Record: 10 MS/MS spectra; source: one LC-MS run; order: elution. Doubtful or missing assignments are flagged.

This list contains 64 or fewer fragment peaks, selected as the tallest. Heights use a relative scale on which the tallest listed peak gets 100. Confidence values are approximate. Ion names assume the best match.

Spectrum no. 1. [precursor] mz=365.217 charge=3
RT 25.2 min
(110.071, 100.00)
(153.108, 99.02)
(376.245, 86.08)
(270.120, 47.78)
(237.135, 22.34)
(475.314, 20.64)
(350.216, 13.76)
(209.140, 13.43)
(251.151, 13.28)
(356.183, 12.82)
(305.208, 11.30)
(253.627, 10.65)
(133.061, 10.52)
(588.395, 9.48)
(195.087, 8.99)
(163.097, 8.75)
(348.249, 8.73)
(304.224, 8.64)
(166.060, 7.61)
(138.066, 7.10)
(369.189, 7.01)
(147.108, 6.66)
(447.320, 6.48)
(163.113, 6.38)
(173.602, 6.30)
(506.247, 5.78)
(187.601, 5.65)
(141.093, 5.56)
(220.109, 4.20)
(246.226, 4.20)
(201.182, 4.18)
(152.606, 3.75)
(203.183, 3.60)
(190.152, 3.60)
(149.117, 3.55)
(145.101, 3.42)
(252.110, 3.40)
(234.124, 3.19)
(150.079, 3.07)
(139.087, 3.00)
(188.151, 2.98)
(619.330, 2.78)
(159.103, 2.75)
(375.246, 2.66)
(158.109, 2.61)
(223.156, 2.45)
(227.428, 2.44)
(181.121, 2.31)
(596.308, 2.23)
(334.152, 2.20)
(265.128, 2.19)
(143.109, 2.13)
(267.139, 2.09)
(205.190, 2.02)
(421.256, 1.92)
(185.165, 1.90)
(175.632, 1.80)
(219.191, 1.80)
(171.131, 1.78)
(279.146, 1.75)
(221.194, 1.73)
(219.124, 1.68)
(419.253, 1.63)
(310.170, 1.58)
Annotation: y2 +GG 133.06 | y3 +H 270.12 | y4 +V 369.19 | y5 +H 506.25 | y5++ 253.63 | y6 +L 619.33 | y6++ 310.17 | b1 +(itraq8)-A 376.25 | b2 +V 475.31 | b3 +L 588.40 | y3-H2O 252.11 | a1 348.25 | a2 447.32 | int HG 195.09 | int HV-CO 209.14 | int LH-CO 223.16 | int HV 237.14 | int LH 251.15 | int VLH 350.22 | immonium H 110.07
Sequences that fit: {"(itraq8)-AVLHVHGG": 0.98}

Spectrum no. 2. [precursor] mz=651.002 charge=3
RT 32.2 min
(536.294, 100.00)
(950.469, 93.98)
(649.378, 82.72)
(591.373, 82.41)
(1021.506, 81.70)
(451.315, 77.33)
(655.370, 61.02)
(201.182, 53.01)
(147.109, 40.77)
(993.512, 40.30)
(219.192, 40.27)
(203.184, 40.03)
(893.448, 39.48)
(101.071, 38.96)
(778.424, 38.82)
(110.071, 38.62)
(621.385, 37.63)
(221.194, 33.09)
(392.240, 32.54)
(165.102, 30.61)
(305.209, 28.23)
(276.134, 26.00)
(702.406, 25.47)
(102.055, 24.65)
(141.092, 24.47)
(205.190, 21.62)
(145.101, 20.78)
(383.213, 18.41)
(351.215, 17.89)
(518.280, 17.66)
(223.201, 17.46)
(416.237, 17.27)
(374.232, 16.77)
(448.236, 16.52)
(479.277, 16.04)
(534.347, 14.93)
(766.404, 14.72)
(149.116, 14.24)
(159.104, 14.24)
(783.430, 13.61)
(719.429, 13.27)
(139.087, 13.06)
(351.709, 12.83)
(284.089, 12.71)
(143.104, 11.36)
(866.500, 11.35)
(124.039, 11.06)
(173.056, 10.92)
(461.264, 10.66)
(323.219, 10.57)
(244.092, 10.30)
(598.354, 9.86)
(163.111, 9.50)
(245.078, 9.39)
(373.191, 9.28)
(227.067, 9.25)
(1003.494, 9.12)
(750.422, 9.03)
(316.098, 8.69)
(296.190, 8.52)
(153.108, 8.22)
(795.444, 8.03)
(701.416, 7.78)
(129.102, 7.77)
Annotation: y1 +K(itraq8) 451.32 | y2 +M(ox) 598.35 | y3 +G 655.37 | y4 +Q 783.43 | b1 +(itraq8)-S 392.24 | b2 +S 479.28 | b3 +G 536.29 | b4 +I 649.38 | b5 +E 778.42 | b6 +N(deam) 893.45 | b7 +G 950.47 | b8 +A 1021.51 | y3-CH4SO 591.37 | y4-CH4SO 719.43 | y4-NH3 766.40 | y5-CH4SO 866.50 | b2-H2O 461.26 | b3-H2O 518.28 | b8-H2O 1003.49 | a4 621.39 | a5 750.42 | a8 993.51 | int N(deam)G 173.06 | int EN(deam)-H2O 227.07 | int N(deam)GA 244.09 | int EN(deam) 245.08 | int FQ 276.13 | immonium Q 101.07 | immonium E 102.06 | intact tag 305.21
Sequences that fit: {"(itraq8)-SSGIEN(deam)GAFQGM(ox)K(itraq8)": 0.99}

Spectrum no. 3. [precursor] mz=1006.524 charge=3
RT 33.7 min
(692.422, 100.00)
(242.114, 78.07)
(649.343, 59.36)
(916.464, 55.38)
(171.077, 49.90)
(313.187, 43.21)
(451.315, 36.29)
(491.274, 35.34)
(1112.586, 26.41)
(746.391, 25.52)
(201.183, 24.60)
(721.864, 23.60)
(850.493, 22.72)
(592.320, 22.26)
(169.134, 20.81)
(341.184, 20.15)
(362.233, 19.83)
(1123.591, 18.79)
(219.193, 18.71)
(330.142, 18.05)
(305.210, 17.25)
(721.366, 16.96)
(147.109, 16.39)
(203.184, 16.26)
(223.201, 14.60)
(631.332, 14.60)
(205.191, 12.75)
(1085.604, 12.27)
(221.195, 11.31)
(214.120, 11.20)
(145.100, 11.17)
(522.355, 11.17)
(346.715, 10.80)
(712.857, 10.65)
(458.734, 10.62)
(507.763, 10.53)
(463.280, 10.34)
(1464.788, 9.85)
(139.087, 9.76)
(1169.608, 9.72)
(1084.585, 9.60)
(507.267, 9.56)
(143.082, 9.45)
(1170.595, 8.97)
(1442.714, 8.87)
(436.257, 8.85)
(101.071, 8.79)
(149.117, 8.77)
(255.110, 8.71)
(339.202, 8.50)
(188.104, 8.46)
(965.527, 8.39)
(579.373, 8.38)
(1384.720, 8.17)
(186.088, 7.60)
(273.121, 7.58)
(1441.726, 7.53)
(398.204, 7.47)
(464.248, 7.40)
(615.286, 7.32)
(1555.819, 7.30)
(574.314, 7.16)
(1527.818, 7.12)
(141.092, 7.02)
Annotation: y1 +K(itraq8) 451.32 | y2 +A 522.36 | y3 +G 579.37 | y4 +P(ox) 692.42 | y4++ 346.72 | y6 +GT 850.49 | y7 +D 965.53 | y9 +GT 1123.59 | b1 +(itraq8)-G 362.23 | b2 +E 491.27 | b3 +T 592.32 | b4 +G 649.34 | b5 +P 746.39 | b7 +P(ox)G 916.46 | b9 +PV 1112.59 | b10 +G 1169.61 | b12 +SQ 1384.72 | b13 +G 1441.73 | b3-H2O 574.31 | b4-H2O 631.33 | a2 463.28 | a9 1084.59 | int P(ox)G-CO 143.08 | int P(ox)G 171.08 | int QG 186.09 | int P(ox)GA 242.11 | int GSQ-H2O 255.11 | int GSQ 273.12 | int GSQG 330.14 | int PVGS 341.18 | int P(ox)GAVG 398.20 | int PP(ox)GPV 464.25 | immonium Q 101.07 | intact tag 305.21
Sequences that fit: {"(itraq8)-GETGPP(ox)GPVGSQGLP(ox)GAVGTDGTP(ox)GAK(itraq8)": 0.75}

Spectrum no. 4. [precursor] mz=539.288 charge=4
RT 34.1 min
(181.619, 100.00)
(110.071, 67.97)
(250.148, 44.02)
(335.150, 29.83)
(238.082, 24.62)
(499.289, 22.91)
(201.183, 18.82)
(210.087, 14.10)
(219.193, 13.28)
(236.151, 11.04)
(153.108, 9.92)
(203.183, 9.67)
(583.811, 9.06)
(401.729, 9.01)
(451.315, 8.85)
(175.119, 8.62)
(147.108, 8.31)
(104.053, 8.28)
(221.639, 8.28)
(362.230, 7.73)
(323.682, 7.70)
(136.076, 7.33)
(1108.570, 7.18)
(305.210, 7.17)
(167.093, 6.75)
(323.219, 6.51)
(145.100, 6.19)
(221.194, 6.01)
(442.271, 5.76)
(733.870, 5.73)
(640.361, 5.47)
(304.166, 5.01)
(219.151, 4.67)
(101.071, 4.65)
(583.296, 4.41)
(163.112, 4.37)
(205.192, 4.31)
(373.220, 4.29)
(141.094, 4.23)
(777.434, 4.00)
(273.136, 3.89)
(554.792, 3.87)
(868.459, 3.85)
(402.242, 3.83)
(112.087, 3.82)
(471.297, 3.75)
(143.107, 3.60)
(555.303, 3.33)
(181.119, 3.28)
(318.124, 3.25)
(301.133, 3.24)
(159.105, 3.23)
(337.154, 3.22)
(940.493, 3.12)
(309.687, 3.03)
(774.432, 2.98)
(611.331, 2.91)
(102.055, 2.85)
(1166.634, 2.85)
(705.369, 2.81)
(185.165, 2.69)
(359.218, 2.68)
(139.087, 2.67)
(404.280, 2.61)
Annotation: y1 +R 175.12 | y2 +C(cam) 335.15 | y6 1108.57 | y6++ 554.79 | y7++ +L 611.33 | y9++ +GM 705.37 | b1 +(itraq8)-H(cam) 499.29 | b1++ 250.15 | b2++ +F 323.68 | b3++ +V 373.22 | b4++ +G 401.73 | y2-NH3 318.12 | a1 471.30 | int FVG 304.17 | int PEK(itraq8)D 774.43 | immonium E 102.06 | immonium M 104.05 | immonium H 110.07 | immonium R-NH3 112.09 | intact tag 305.21
Sequences that fit: {"(itraq8)-H(cam)FVGMLPEK(itraq8)DC(cam)R": 0.65, "(itraq8)-HFVGM(cam)LPEK(itraq8)DC(cam)R": 0.10}
The peaks do not settle the modification site.

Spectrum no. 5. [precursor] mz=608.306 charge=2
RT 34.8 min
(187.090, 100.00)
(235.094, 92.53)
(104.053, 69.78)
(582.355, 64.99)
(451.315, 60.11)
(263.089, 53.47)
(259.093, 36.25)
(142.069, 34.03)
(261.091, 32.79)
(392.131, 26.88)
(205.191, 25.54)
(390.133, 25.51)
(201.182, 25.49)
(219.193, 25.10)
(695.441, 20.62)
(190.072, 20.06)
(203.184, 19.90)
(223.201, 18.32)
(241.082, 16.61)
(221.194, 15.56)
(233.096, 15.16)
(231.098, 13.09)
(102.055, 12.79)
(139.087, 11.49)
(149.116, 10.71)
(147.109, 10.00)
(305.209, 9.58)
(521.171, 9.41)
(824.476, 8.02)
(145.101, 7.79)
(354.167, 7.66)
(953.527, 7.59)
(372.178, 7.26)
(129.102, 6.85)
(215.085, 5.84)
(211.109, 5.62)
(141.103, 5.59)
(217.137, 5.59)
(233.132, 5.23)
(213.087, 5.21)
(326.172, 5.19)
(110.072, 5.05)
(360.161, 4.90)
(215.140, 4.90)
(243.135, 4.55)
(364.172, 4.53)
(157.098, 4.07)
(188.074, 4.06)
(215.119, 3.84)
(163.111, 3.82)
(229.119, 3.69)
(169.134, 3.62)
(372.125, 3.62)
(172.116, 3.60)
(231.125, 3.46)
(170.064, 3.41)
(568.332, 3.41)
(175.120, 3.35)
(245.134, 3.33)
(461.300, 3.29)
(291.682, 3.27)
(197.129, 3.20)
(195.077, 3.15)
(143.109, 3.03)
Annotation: y1 +K(itraq8) 451.32 | y2 +M 582.36 | y3 +I 695.44 | y4 +E 824.48 | y5 +E 953.53 | b2 +MM 263.09 | b3 +E 392.13 | b4 +E 521.17 | a2 235.09 | int EEI-H2O 354.17 | int EEI 372.18 | int MEE 390.13 | immonium E 102.06 | immonium M 104.05
Sequences that fit: {"MMEEIMK(itraq8)": 0.95}

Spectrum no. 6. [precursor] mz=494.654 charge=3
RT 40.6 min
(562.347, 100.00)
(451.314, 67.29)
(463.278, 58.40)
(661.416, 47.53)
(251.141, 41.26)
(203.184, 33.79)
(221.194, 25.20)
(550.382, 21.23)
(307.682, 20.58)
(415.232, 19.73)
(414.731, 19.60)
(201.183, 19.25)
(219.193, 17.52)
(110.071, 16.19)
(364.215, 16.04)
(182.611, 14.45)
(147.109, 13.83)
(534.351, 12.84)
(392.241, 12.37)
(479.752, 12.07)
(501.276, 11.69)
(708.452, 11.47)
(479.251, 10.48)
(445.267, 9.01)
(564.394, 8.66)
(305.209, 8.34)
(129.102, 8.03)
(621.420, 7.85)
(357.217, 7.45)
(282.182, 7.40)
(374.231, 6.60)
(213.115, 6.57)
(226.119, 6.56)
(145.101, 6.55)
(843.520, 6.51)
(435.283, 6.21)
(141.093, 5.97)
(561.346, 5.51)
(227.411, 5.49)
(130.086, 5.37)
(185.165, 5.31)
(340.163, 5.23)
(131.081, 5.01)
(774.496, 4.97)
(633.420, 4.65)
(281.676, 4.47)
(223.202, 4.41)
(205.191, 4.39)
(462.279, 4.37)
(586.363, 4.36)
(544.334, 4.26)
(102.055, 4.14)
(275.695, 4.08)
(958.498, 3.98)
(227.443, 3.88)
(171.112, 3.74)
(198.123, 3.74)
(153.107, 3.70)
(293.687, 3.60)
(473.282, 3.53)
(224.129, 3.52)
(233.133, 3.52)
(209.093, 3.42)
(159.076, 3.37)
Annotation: y1 +K(itraq8) 451.31 | y2 +V 550.38 | y2++ 275.70 | y3 +A 621.42 | y4 +S 708.45 | b1 +(itraq8)-S 392.24 | b2 +A 463.28 | b3 +V 562.35 | b4 +V 661.42 | b5 +L 774.50 | b2-H2O 445.27 | b3-H2O 544.33 | b6-H2O 843.52 | a2 435.28 | a3 534.35 | a4 633.42 | int SA-CO 131.08 | int SA 159.08 | int AV 171.11 | intact tag 305.21
Sequences that fit: {"(itraq8)-SAVVLSAVK(itraq8)": 0.99}

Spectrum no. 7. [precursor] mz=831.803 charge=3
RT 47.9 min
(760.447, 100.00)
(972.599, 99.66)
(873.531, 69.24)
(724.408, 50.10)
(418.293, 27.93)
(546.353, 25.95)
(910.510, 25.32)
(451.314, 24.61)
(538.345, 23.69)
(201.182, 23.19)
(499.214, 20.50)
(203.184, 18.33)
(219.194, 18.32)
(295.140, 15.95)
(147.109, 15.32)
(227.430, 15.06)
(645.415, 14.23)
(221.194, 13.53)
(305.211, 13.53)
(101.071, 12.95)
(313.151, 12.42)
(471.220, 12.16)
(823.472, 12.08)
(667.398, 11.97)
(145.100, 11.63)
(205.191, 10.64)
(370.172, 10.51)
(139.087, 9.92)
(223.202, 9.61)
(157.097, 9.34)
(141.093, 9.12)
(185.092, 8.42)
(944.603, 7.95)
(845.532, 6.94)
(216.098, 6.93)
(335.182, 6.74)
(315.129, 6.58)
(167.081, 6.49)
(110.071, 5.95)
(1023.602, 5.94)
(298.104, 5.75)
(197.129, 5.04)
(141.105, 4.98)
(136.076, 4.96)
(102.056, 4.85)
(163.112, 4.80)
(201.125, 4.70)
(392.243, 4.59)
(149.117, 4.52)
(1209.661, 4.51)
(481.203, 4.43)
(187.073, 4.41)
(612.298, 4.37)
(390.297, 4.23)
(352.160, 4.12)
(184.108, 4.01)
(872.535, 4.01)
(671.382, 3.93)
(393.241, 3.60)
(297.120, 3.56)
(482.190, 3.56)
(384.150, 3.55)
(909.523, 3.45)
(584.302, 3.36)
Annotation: y1 +K(itraq8) 451.31 | y2 +S 538.35 | y3 +E 667.40 | y4 +G 724.41 | y5 +V 823.47 | y6 +S 910.51 | y7 +I 1023.60 | y9 +GE 1209.66 | b1 +(itraq8)-L 418.29 | b2 +Q 546.35 | b3 +V 645.42 | b4 +D 760.45 | b5 +I 873.53 | b6 +V 972.60 | a1 390.30 | a5 845.53 | a6 944.60 | int VG 157.10 | int PS-H2O 167.08 | int PS 185.09 | int VP 197.13 | int SQ 216.10 | int PSQ-H2O 295.14 | int QGE-H2O 297.12 | int PSQ 313.15 | int QGE 315.13 | int PSQG 370.17 | int PSQGE 499.21 | int PSQGEI 612.30 | immonium Q 101.07 | immonium E 102.06 | intact tag 305.21
Sequences that fit: {"(itraq8)-LQVDIVPSQGEISVGESK(itraq8)": 0.99}

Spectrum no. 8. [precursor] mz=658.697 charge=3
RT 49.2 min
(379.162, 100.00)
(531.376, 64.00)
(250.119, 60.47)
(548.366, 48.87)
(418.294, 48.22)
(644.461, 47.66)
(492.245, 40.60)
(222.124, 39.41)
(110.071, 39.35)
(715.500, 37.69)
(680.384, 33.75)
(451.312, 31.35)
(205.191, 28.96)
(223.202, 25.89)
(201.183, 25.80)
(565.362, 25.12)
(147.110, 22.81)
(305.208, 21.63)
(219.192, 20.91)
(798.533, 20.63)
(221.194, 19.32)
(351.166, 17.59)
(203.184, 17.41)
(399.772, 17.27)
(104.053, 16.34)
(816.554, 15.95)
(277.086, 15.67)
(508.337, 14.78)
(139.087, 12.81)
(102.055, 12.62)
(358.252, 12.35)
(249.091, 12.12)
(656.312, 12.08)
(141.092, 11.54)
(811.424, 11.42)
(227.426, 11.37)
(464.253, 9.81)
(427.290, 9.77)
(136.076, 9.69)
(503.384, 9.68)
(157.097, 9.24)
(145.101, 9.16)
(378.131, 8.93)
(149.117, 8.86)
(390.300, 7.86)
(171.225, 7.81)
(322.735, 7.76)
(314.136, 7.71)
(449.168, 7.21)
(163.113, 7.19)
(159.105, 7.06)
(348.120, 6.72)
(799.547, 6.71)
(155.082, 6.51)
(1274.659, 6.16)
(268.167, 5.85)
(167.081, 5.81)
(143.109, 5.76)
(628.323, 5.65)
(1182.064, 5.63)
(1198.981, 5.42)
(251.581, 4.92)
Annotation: y1 +K(itraq8) 451.31 | y2 +G 508.34 | y3 +G 565.36 | y4 +N(deam) 680.38 | y5 +M 811.42 | b1 +(itraq8)-L 418.29 | b2 +L 531.38 | b3 +L 644.46 | b4 +A 715.50 | b5 +T 816.55 | b5-H2O 798.53 | a1 390.30 | a2 503.38 | int M(ox)EA 348.12 | int TM(ox)E 378.13 | int ATM(ox)E 449.17 | immonium E 102.06 | immonium M 104.05
Sequences that fit: {"(itraq8)-LLLATM(ox)EAMN(deam)GGK(itraq8)": 0.90}

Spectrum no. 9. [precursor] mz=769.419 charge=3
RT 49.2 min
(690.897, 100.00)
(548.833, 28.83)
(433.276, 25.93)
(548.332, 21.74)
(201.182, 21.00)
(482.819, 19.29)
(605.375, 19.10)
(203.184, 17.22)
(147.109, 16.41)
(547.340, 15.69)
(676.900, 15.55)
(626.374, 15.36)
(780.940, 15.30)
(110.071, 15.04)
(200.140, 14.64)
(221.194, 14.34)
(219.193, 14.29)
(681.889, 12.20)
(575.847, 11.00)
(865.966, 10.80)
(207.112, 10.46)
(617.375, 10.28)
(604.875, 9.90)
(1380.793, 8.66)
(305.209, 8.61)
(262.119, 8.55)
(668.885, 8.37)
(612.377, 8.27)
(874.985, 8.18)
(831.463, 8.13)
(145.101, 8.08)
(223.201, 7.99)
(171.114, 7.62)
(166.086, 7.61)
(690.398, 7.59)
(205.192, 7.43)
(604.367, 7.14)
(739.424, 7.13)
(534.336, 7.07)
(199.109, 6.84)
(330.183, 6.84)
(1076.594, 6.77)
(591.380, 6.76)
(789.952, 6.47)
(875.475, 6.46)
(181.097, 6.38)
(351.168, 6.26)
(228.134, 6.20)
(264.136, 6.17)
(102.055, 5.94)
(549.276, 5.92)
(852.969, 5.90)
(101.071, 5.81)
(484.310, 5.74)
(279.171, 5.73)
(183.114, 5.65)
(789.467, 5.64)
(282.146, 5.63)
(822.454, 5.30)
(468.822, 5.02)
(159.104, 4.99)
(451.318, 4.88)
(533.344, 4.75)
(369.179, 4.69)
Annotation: y1 +F 166.09 | y2 +L 279.17 | b1 +(itraq8)-Q 433.28 | b3++ +K(itraq8)V 482.82 | b4++ +E 547.34 | b5++ +G 575.85 | b6++ +T 626.37 | b7 +E 1380.79 | b7++ 690.90 | b8++ +P 739.42 | b9++ +T 789.95 | b6-H2O++ 617.38 | b7-H2O++ 681.89 | b9-H2O++ 780.94 | b10-H2O++ 831.46 | b11-H2O++ 874.99 | b11-NH3++ 875.48 | immonium Q 101.07 | immonium E 102.06 | intact tag 305.21
Sequences that fit: {"(itraq8)-QK(itraq8)VEGTEPTTSFNLF": 0.99}

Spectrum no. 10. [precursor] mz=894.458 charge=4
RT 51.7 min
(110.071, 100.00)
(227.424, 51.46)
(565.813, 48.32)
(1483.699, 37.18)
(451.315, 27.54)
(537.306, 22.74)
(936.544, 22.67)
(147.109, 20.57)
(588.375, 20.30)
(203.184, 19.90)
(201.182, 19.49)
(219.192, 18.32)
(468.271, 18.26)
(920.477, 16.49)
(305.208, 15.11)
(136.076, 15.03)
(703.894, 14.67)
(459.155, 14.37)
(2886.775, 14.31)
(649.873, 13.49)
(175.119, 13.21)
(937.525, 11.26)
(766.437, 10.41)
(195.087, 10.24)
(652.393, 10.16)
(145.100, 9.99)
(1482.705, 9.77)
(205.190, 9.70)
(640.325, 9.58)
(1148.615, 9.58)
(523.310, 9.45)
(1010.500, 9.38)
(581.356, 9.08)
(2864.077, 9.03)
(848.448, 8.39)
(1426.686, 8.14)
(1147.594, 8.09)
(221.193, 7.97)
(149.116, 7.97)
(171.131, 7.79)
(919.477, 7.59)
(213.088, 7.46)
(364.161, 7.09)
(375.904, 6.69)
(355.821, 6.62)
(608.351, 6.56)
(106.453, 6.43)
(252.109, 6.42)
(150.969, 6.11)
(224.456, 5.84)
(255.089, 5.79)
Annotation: y1 +K(itraq8) 451.32 | y2 +H 588.38 | b1 +(itraq8)-Y 468.27 | b2 +I 581.36 | b3 +A 652.39 | b4 +N 766.44 | b6 +LG 936.54 | b7++ +H 537.31 | b8++ +G 565.81 | b10++ +LY 703.89 | int GH 195.09 | int GHG 252.11 | int PEH 364.16 | int PDMD 459.16 | immonium H 110.07 | immonium Y 136.08
Sequences that fit: {"(itraq8)-YIANLGHGLYPDMDPEHVGAFVDAVHK(itraq8) via the M+1 peak": 0.90}

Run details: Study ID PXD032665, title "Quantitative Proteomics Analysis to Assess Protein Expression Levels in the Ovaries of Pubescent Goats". The sample was obtained from Capra hircus. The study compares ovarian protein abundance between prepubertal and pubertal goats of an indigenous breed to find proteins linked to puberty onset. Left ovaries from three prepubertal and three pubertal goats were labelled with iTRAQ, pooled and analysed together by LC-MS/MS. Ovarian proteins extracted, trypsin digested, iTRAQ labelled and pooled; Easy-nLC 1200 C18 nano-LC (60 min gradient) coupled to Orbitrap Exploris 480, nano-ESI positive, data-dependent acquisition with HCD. Experimental condition: strain: Anhui white goat; material: ovary; itraq mix: prepubertal and pubertal ovaries. The peptides come from proteins digested with trypsin.